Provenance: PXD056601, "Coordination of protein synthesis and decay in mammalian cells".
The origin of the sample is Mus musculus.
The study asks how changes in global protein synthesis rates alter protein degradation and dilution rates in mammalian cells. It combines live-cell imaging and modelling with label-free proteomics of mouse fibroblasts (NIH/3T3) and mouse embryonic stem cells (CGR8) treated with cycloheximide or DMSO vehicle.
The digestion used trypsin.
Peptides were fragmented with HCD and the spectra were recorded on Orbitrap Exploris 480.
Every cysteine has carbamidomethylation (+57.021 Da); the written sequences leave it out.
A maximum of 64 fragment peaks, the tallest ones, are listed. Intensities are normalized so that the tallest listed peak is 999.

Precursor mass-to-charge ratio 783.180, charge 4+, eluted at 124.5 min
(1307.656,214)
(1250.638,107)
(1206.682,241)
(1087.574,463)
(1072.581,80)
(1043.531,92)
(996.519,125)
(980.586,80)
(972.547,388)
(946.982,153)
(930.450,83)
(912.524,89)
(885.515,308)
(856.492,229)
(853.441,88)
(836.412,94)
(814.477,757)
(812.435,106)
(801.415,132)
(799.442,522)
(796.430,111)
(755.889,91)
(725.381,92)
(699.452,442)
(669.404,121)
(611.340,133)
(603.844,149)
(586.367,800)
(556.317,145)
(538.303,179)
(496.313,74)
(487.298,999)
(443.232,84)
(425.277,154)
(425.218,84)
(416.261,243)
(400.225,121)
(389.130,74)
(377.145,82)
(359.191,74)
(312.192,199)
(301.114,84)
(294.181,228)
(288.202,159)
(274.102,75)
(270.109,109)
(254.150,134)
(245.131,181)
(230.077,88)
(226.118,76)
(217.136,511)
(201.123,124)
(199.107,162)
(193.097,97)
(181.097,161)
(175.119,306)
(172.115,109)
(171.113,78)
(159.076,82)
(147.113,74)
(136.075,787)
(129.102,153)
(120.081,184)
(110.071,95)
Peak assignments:
ion	m/z
y1	175.12
y8	799.44
y8²⁺	400.23
y9	912.52
b2	201.12
b14²⁺	755.89
b15²⁺	812.44
b18²⁺	946.98
b19²⁺	996.52
y6-H2O	556.32
imm. H	110.07
Likeliest peptide: LSETETGKHVSILDLPGDVLIIPQATLGGR (0.90)
Molecular formula: C138H233N37O45; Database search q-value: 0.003; Protein match: D-aminoacyl-tRNA deacylase 2 (Dtd2, Q8BHA3); Residues: 69-98
Apparently also in the isolation window: MLPTIIADNAGYDSADLVAQLR [z=3] - b2 245.13, y2 288.20, y3 416.26, b4 443.23, y4 487.30, y5 586.37, b6 669.40, y6 699.45, y7 814.48, y8 885.52, y9 972.55, y10 1087.57, y11 1250.64, y12 1307.66